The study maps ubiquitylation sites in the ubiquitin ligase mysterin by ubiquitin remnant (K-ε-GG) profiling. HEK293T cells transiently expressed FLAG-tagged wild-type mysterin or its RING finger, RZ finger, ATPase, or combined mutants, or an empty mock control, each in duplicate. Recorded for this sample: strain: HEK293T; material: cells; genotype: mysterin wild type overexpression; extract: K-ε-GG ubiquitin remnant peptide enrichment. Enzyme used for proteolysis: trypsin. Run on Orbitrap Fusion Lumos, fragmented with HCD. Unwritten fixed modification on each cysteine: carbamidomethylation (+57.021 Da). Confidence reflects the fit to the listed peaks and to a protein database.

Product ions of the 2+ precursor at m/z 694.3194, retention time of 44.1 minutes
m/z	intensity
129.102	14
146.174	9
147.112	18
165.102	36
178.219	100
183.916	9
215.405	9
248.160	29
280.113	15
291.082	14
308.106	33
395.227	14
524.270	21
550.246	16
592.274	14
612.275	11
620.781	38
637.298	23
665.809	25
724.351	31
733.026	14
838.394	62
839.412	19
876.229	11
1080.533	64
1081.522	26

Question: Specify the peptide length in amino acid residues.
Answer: Length: 10 residues.

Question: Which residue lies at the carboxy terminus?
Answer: K, lysine.

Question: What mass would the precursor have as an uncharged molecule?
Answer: 1386.624 Da. Working: subtract the proton mass 1.00728 from the m/z, then multiply by 2.

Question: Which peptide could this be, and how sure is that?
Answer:
- FCK[GG]NAEEFTK (prob. 99%)

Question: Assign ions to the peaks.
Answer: y8 (1080.533); y7 (838.394); y9 2+ (620.781); b2 (308.106); y6 (724.351); y2 (248.160); y4 (524.270); y1 (147.112); b3 (550.246); a2 (280.113); y3 (395.227); y1-H2O (129.102); y9-NH3 2+ (612.275)

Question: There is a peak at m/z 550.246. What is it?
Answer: mz=550.246; ion=b3; description=the first 3 residues (FCK), charge 1+